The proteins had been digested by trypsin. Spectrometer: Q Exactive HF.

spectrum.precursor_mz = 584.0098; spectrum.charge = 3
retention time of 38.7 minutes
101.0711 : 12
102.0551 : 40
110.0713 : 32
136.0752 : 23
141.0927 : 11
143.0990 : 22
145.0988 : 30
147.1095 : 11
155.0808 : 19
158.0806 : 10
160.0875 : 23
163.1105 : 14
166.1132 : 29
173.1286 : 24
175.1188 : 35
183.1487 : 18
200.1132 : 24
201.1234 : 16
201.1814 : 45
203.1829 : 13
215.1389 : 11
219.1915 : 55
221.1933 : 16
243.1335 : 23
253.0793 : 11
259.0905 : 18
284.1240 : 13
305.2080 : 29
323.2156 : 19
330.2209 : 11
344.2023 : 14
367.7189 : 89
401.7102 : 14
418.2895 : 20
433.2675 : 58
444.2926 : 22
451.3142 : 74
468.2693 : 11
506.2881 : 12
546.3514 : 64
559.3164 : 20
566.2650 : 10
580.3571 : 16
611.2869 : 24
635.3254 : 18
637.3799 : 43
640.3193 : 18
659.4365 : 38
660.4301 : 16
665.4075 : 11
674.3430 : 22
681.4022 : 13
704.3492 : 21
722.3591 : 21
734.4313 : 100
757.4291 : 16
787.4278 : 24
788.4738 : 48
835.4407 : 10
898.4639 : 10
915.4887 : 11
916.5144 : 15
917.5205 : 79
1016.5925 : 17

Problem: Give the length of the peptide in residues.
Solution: 10 amino acid residues.

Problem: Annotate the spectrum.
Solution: 101.07 immonium Q, 102.06 immonium E, 284.12 internal PGE, 305.21 tag ion, 367.72 y4 2+, 433.27 b1, 451.31 y1, 546.35 b2, 580.36 y2, 637.38 y3, 659.44 b3, 734.43 y4, 788.47 b4, 917.52 b5, 1016.59 b6

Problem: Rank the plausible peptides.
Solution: [iTRAQ8plex]-QLLEEVPGEK[iTRAQ8plex], probability 0.99

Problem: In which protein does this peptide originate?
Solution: Dicer 2 (F5AW47), residues 1424 to 1433; the same sequence is also encoded elsewhere (other genes: 1).

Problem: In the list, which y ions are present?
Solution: y1, y2, y3 and y4.

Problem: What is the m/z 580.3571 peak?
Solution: The annotation at m/z 580.3571 is y2, which stands for the last 2 residues (EK), charge 1+.

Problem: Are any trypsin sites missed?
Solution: It has none.